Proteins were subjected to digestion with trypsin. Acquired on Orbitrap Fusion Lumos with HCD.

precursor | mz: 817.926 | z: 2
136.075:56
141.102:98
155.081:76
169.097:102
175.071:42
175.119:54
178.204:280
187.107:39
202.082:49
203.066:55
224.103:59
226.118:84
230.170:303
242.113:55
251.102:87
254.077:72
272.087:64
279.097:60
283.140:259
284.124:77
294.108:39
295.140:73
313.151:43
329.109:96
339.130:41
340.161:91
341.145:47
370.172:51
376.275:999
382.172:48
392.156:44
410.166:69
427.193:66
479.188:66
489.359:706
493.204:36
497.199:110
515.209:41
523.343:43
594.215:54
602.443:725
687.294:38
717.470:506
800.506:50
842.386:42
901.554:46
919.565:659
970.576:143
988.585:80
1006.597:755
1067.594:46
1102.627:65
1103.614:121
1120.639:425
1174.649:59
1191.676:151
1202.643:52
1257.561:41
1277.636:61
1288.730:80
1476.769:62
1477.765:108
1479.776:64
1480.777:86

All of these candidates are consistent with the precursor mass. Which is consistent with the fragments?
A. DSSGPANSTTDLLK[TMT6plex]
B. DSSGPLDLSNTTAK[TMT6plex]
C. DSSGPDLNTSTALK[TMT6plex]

Best fit: A

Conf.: confident, 99%
Matched peaks: 376.28 = y1, 489.36 = y2, 602.44 = y3, 717.47 = y4, 919.57 = y6, 1006.60 = y7, 1120.64 = y8, 1191.68 = y9, 1288.73 = y10, 203.07 = b2, 515.21 = b6, 800.51 = y5-H2O, 901.55 = y6-H2O, 988.59 = y7-H2O, 1102.63 = y8-H2O, 1103.61 = y8-NH3, 1174.65 = y9-NH3, 272.09 = b3-H2O, 329.11 = b4-H2O, 497.20 = b6-H2O, 175.07 = a2, 141.10 = int. PA-CO, 155.08 = int. GP, 169.10 = int. PA, 202.08 = int. NS, 224.10 = int. SGP-H2O, 226.12 = int. GPA, 242.11 = int. SGP, 283.14 = int. PAN, 313.15 = int. SGPA, 340.16 = int. GPAN, 370.17 = int. PANS, 230.17 = intact tag